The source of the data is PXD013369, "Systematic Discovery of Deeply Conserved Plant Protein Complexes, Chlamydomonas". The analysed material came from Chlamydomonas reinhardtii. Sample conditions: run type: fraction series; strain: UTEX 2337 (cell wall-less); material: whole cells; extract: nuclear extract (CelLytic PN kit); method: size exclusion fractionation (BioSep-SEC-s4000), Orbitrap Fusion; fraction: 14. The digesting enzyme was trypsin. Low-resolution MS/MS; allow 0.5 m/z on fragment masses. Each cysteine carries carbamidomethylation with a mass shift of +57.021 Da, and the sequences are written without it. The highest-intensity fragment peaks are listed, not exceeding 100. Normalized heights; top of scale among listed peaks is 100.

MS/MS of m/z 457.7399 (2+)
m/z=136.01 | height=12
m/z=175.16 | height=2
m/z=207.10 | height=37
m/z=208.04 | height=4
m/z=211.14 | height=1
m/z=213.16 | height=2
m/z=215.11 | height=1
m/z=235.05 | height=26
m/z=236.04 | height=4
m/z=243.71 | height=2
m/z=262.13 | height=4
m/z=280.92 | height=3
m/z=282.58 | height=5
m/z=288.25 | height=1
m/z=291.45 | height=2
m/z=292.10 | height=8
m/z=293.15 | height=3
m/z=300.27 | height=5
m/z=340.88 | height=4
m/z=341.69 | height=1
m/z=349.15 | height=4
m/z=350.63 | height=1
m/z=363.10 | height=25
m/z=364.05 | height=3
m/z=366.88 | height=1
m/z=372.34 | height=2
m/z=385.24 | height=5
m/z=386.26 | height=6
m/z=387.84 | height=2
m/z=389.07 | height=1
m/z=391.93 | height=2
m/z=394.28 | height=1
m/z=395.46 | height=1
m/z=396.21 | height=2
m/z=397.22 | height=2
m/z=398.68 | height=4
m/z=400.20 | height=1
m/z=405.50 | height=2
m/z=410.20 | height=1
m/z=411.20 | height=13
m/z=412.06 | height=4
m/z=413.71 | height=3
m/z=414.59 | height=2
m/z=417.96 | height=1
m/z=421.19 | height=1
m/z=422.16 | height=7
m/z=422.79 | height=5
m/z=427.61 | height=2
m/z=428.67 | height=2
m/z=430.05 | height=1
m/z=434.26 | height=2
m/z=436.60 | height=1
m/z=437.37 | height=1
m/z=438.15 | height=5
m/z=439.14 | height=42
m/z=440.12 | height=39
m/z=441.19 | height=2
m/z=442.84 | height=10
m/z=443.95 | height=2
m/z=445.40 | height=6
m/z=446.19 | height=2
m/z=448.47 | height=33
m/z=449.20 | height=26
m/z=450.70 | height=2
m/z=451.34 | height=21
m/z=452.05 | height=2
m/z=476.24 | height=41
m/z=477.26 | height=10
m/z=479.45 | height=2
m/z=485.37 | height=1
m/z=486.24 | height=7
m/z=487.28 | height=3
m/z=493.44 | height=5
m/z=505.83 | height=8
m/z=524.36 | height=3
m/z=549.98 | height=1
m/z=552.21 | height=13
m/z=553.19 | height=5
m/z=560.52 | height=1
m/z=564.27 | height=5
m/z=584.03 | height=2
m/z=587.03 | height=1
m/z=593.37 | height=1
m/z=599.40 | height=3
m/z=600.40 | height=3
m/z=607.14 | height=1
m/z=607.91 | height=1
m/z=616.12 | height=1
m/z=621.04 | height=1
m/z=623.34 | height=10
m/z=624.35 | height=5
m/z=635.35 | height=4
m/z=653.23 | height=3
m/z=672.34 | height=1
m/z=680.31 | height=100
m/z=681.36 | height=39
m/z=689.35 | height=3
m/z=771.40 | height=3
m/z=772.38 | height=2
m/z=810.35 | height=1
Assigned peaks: imm. Y at 136.01; a2 at 207.10; b2 at 235.05; y2 at 262.13; b3 at 292.10; y3 at 363.10; y3 M+1 at 364.05; a4 at 411.20; b4 at 439.14; prec-H2O(2+) at 448.47; y4 at 476.24; y4 M+1 at 477.26; b5 at 552.21; b5 M+1 at 553.19; y5 at 623.34; y5 M+1 at 624.35; b6-H2O at 635.35; b6 at 653.23; y6 at 680.31; y6 M+1 at 681.36
Proposed sequence: AYGFITSR [very high, 99%]
Elemental formula: C42H63N11O12
Precursor mass error: -0.6 ppm